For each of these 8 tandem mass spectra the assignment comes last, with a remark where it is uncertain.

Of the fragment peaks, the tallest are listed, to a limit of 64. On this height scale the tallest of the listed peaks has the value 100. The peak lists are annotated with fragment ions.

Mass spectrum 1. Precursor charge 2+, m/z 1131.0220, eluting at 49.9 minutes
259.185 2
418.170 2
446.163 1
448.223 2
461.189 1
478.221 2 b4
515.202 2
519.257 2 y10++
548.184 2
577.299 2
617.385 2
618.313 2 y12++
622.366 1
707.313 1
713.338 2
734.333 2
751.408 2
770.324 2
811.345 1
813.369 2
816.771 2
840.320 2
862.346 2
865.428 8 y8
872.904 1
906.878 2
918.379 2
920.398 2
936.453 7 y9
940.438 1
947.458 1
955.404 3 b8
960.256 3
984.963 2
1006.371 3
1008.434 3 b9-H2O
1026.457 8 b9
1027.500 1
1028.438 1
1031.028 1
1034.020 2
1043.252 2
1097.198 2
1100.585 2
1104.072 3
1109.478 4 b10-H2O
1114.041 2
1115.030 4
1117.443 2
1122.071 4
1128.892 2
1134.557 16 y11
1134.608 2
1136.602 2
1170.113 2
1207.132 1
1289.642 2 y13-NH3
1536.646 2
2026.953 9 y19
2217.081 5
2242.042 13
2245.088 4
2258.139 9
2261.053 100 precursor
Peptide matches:
1. FSWGSFNEATPTANEAGTFAR (90%)
Intensity explained: 58%
Order not shown by the fragments: F1-S2, W3-G4, S5-E8, N14-R21

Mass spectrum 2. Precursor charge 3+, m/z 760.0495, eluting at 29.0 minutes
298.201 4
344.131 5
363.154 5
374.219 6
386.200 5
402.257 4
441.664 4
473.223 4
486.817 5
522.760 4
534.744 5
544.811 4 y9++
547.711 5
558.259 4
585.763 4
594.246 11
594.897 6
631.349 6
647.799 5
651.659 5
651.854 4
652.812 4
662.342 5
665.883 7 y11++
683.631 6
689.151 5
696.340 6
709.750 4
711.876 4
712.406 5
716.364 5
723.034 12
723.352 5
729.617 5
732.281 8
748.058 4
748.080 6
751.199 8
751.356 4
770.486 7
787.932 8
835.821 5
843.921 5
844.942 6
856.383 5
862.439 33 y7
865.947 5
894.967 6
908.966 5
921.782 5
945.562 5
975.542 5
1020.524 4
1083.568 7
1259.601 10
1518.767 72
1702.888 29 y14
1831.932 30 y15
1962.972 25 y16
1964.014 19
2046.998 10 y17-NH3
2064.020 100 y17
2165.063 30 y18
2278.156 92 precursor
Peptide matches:
1. LTTMEENEKNLLSEENQKK (90%)
Intensity explained: 49%
Order not shown by the fragments: E6-E8, K9-N10, S13-K19

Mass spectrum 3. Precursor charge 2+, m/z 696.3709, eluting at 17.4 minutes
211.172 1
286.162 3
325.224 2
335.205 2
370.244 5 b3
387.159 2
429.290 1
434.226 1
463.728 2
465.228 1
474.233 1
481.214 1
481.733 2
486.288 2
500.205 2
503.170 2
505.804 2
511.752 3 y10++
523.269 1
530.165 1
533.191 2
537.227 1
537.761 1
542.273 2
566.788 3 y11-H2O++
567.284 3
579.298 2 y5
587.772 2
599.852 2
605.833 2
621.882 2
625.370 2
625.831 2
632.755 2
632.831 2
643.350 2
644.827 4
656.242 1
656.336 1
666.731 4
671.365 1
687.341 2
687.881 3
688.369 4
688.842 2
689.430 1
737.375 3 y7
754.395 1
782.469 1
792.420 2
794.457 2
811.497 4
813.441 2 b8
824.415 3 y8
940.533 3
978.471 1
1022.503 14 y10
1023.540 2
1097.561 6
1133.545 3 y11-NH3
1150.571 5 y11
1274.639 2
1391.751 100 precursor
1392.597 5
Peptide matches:
1. KIQPTSSAMVSSR (90%)
Intensity explained: 57%
Order not shown by the fragments: K1-I2, P4-T5, S7-A8, M9-R13

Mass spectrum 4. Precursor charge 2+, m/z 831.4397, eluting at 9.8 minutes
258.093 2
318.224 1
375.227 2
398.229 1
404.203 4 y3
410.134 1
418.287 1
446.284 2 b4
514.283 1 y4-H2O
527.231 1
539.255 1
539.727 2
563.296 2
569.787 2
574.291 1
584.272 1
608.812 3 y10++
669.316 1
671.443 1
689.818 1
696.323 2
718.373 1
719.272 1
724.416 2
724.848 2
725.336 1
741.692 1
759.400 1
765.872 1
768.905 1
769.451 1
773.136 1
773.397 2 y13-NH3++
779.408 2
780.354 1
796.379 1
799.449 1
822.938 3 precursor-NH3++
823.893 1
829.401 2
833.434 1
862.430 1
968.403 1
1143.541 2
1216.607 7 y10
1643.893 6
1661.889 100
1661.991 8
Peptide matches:
1. VKAFPKDDQTKPC(cam)K (60%)

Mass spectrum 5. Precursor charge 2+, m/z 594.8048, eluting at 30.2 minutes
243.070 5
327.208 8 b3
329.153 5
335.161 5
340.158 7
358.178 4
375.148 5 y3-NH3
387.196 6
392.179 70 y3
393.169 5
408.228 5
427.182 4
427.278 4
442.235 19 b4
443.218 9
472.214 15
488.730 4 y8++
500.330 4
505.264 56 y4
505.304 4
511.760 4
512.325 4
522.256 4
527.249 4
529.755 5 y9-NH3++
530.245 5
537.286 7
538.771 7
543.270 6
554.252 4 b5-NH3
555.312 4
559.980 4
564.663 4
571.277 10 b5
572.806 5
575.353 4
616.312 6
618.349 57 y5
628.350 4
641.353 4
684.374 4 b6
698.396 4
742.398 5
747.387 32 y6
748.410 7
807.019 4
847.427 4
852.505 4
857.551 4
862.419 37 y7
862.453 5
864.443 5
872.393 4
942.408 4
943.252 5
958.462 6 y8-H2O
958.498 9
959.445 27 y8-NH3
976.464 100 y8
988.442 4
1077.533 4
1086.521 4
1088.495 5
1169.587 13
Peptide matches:
1. LVNDELIGC(cam)R (99%)
Intensity explained: 64%
Order not shown by the fragments: L1-V2, G8-R10

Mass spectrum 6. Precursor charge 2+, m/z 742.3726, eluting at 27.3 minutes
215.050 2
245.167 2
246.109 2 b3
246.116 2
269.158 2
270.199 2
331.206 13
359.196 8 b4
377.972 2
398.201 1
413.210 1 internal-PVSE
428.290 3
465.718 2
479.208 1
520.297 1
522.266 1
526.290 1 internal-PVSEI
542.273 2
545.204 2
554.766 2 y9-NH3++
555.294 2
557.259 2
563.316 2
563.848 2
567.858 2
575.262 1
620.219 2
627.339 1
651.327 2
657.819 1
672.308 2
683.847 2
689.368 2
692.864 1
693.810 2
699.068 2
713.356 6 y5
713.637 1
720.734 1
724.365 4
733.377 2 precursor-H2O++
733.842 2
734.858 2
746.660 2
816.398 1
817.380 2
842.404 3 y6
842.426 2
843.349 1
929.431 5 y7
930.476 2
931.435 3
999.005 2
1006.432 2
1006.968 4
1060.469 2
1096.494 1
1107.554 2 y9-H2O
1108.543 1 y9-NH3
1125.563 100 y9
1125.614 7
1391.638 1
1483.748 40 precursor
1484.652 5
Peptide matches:
1. TSGIPVSEIC(cam)QHR (90%)
Intensity explained: 61%
Order not shown by the fragments: T1-G3, P5-V6, I9-R13

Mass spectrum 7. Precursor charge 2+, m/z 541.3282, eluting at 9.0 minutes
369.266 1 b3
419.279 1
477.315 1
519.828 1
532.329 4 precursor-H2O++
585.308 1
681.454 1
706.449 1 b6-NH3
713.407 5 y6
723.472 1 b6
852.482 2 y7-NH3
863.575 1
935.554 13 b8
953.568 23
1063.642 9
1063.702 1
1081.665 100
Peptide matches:
1. LVRPTRPDK (90%)
Intensity explained: 16%
Order not shown by the fragments: L1-R3, P4-R6, P7-D8

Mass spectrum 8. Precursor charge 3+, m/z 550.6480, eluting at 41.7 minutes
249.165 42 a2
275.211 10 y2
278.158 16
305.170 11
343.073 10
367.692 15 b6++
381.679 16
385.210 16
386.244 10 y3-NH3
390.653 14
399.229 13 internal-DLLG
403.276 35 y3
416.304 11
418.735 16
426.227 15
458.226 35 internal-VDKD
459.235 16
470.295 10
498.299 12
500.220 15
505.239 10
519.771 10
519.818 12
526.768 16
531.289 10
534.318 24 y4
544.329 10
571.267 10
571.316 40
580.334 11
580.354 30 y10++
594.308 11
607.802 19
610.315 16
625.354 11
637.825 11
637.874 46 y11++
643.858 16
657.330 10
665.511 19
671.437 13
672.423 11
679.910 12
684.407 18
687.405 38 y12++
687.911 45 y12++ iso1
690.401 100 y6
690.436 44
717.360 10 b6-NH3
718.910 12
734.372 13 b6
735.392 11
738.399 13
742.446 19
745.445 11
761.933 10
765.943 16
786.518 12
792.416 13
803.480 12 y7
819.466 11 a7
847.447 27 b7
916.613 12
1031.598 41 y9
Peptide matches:
1. YIVDKDLLGVMQKK (99%)
Intensity explained: 46%
Order not shown by the fragments: Y1-I2, G9-V10

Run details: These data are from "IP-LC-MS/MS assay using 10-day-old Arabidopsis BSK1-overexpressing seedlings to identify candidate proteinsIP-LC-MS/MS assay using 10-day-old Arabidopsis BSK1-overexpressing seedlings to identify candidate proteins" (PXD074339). Sample organism: Arabidopsis thaliana. Protease: trypsin. Which instrument and fragmentation? timsTOF Pro and CID.